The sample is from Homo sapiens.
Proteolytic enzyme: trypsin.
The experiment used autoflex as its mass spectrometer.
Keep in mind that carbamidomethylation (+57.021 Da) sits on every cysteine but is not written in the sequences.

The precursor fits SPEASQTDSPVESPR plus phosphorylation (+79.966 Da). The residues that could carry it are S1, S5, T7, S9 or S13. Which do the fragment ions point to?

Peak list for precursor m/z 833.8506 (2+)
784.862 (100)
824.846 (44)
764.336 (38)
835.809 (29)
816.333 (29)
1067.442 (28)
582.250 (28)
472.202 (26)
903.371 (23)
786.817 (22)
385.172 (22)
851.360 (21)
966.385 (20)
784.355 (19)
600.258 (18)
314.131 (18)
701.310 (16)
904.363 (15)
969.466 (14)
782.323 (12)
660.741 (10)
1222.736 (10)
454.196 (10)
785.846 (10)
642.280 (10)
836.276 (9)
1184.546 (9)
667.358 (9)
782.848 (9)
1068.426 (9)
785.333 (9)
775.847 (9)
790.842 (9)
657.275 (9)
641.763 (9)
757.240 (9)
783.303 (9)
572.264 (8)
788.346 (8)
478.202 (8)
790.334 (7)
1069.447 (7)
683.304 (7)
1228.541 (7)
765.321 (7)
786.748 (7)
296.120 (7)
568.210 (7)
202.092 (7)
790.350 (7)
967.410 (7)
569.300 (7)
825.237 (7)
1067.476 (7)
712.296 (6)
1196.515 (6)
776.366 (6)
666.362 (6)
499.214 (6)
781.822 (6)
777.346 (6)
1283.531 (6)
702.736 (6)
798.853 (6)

Modified at S13: SPEASQTDSPVES[+79.9663]PR. It is S13, and not S9, that fits y6+ at 764.336, b9+ at 903.371 and b12+ at 1228.541. S13 fits y6+ at 764.336, b8+ at 816.333 and b9+ at 903.371; the alternative, T7, fails to. There is a fit between y6+ at 764.336, b8+ at 816.333 and y9+ at 1067.442 and S13, and none between y6+ at 764.336, b8+ at 816.333 and y9+ at 1067.442 and S5.

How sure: 0.99
Peak labels: 568.210: y4+; 764.336: y6+; 851.360: y7+; 966.385: y8+; 1067.442: y9+; 641.763: y11++; 790.334: y14++; 314.131: b3+; 385.172: b4+; 472.202: b5+; 600.258: b6+; 701.310: b7+; 816.333: b8+; 903.371: b9+; 1228.541: b12+; 569.300: y5-H3PO4+; 666.362: y6-H3PO4+; 969.466: y9-H3PO4+; 1184.546: y11-H3PO4+; 781.822: y14-NH3++; 296.120: b3-H2O+; 454.196: b5-H2O+; 582.250: b6-H2O+; 683.304: b7-H2O+; 572.264: a6+; 784.862: p-H3PO4++; 824.846: p-H2O++; 790.842: y14++ isotope